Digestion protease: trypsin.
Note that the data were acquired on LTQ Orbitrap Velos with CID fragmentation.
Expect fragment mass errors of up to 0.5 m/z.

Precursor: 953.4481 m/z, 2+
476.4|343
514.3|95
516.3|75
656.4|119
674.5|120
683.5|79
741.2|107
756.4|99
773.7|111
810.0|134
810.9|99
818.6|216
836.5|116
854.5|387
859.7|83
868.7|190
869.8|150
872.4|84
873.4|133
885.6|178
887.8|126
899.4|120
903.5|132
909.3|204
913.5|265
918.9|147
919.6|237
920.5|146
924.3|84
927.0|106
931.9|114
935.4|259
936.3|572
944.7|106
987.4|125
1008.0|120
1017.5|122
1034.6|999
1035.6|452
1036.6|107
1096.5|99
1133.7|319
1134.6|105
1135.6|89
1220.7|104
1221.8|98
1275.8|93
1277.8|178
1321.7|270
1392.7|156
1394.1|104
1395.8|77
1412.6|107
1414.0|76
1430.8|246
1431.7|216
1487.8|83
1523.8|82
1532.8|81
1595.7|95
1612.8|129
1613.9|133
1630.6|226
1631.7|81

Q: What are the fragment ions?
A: 1034.6 [y9], 1035.6 [y9 13C], 854.5 [b9-H2O], 476.4 [y4], 1133.7 [y10], 1430.8 [b14], 919.6 [y8], 818.6 [y7], 1431.7 [b14 13C], 868.7 [y16++], 1277.8 [y12], 1392.7 [y13], 920.5 [y8 13C], 1613.9 [b16-H2O 13C], 1612.8 [b16-H2O], 987.4 [b10], 1017.5 [y9-NH3], 773.7 [b8], 1412.6 [b14-H2O], 944.7 [precursor-H2O++], 1134.6 [y10 13C], 1220.7 [y11], 1221.8 [y11 13C], 514.3 [b5], 872.4 [b9], 1414.0 [b14-NH3]

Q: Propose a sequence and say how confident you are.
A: {"AVVDEDGSVDTDNITVEK": "almost certain"}